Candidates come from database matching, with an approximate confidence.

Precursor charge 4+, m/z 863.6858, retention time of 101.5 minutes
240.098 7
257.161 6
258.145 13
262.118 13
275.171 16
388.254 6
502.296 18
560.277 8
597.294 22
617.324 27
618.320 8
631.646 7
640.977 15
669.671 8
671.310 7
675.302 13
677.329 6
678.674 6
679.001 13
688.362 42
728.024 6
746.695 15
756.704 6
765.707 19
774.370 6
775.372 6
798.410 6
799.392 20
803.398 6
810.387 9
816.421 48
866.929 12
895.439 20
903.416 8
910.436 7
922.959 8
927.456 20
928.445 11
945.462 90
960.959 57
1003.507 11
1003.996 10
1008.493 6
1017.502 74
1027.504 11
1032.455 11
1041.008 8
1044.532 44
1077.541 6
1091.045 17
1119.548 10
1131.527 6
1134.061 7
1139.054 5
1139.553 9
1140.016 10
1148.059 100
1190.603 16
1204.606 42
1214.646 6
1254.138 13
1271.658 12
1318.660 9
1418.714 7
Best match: VDKHHHEVATAQHELGMIFGGLVEQADNIQK (99%)
Formula: C150H235N45O47S | Error: +1.1 ppm | Share of listed intensity explained: 79% | Bonds covered: 16 of 30 | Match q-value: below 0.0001 | Order not shown by the fragments: V1-Q12, H13-E14, A26-D27, Q30-K31
What each peak is:
m/z 257.161: y2-H2O
m/z 258.145: y2-NH3
m/z 262.118: int. FGG
m/z 275.171: y2
m/z 388.254: y3
m/z 502.296: y4
m/z 597.294: b16 3+
m/z 640.977: b17 3+
m/z 677.329: b12 2+
m/z 678.674: b18 3+
m/z 688.362: y6
m/z 746.695: b20 3+
m/z 765.707: b21 3+
m/z 798.410: y7-H2O
m/z 799.392: y7-NH3
m/z 803.398: b22 3+
m/z 810.387: b14 2+
m/z 816.421: y7
m/z 866.929: b15 2+
m/z 895.439: b16 2+
m/z 927.456: y8-H2O
m/z 928.445: y8-NH3
m/z 945.462: y8
m/z 960.959: b17 2+
m/z 1008.493: b18-H2O 2+
m/z 1017.502: b18 2+
m/z 1027.504: y9-NH3
m/z 1044.532: y9
m/z 1091.045: b19 2+
m/z 1119.548: b20 2+
m/z 1139.054: b21-H2O 2+
m/z 1139.553: b21-NH3 2+
m/z 1148.059: b21 2+
m/z 1204.606: b22 2+
m/z 1214.646: y11
m/z 1254.138: b23 2+
m/z 1271.658: y12
m/z 1318.660: b24 2+
m/z 1418.714: y13

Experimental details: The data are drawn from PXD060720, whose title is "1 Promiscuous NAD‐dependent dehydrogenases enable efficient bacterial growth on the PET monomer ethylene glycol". Origin (species): Paracoccus denitrificans SD1. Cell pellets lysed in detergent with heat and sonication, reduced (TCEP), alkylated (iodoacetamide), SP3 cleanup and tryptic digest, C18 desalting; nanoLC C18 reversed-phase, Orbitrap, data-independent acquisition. Recorded for this sample: material: cells. Digestion enzyme: trypsin. Instrument used: Orbitrap Exploris 480. Fragmentation used: HCD.